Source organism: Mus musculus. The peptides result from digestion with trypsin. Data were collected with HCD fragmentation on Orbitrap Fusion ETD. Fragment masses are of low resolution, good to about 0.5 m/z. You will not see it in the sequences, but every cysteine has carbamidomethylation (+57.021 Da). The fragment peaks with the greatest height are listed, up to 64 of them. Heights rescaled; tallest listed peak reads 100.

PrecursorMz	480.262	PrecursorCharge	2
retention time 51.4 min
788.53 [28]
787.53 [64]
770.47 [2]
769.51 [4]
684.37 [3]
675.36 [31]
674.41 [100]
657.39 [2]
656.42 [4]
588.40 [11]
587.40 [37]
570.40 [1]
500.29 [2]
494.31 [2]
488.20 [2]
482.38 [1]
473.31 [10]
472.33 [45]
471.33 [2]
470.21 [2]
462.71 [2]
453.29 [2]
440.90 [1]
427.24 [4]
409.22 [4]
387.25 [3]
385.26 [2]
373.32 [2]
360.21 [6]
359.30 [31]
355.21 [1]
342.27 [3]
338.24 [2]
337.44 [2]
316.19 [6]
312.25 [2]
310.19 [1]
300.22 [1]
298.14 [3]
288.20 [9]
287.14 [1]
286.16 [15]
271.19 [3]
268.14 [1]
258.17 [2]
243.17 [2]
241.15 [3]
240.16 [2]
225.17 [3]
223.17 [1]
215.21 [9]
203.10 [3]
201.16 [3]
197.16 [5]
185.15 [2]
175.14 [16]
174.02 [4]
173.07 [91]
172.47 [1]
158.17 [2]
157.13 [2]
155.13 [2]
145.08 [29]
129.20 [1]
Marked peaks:
y1 +R: 175.14
y5: 587.40
y6 +S: 674.41
b3 +TSP: 286.16
b7: 684.37
y1-H2O: 157.13
y5 isotope: 588.40
y6 isotope: 675.36
What it could be:
1. TSPSLTPTR (50%)
2. RESQQRR (40%)
The fragments do not clearly separate these candidates.